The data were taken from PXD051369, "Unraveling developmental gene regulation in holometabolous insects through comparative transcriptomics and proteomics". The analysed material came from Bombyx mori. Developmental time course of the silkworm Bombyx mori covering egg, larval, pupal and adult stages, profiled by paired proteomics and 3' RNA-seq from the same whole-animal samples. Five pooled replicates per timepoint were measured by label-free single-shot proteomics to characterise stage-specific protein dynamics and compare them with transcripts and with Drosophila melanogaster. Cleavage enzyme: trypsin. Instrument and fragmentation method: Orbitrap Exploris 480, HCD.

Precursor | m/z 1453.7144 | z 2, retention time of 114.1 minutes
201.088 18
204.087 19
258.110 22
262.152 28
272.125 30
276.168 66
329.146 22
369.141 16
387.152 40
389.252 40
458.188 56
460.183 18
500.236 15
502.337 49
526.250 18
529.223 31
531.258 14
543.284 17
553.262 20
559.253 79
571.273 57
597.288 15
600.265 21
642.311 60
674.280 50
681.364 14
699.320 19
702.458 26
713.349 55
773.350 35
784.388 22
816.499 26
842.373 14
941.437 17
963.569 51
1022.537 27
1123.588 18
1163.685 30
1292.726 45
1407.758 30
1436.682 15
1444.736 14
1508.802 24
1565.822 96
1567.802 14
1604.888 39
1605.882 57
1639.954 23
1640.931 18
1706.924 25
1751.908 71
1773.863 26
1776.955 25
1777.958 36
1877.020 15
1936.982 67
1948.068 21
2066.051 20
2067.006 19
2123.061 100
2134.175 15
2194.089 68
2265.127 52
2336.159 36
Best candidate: ADAEALAAAGEGQWGTDESIFNSILITR 0.99
Mods: none | Calculated mass: 2905.4094 Da | Backbone bonds with an ion: 20 of 27
Fragment assignments: y2 +TR 276.168; y3 +I 389.252; y4 +L 502.337; y6 +SI 702.458; y7 +N 816.499; y8 +F 963.569; y10 +SI 1163.685; y11 +E 1292.726; y12 +D 1407.758; y13 +T 1508.802; y14 +G 1565.822; y15 +W 1751.908; y17 +GQ 1936.982; y19 +GE 2123.061; y20 +A 2194.089; y21 +A 2265.127; y22 +A 2336.159; b3 +ADA 258.110; b4 +E 387.152; b5 +A 458.188; b6 +L 571.273; b7 +A 642.311; b8 +A 713.349; b9 +A 784.388; b4-H2O 369.141; b6-H2O 553.262; internal AE 201.088; internal AEA 272.125; internal AAGE 329.146; internal WGTD 460.183